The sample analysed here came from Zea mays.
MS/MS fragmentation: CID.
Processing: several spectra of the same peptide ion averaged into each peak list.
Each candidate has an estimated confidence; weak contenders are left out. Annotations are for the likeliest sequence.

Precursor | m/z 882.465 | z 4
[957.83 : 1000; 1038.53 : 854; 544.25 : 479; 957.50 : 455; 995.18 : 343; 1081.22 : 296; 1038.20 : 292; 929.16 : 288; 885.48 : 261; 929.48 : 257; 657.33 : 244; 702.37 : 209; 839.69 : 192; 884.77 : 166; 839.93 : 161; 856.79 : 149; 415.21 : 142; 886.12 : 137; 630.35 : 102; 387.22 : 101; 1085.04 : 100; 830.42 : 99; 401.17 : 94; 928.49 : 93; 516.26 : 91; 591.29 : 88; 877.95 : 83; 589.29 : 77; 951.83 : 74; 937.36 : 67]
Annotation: 387.22 a4, 415.21 b4, 516.26 a5, 544.25 b5, 589.29 y5, 657.33 b6, 702.37 y6, 830.42 y7, 877.95 precursor-H2O++++, 885.48 y24+++, 928.49 y25+++, 957.50 y26+++, 957.83 y26+++ isotope, 995.18 y27+++, 1038.20 y28+++, 1038.53 y28+++ isotope, 1081.22 y29+++, 1085.04 y19++
Likeliest peptide: ATLEEISESSVIVHLVDISHPLAQQQIDAVER
How sure: 90%
Not ruled out: none
Molecular formula: C153H252N42O53
Monoisotopic mass: 3525.8315 Da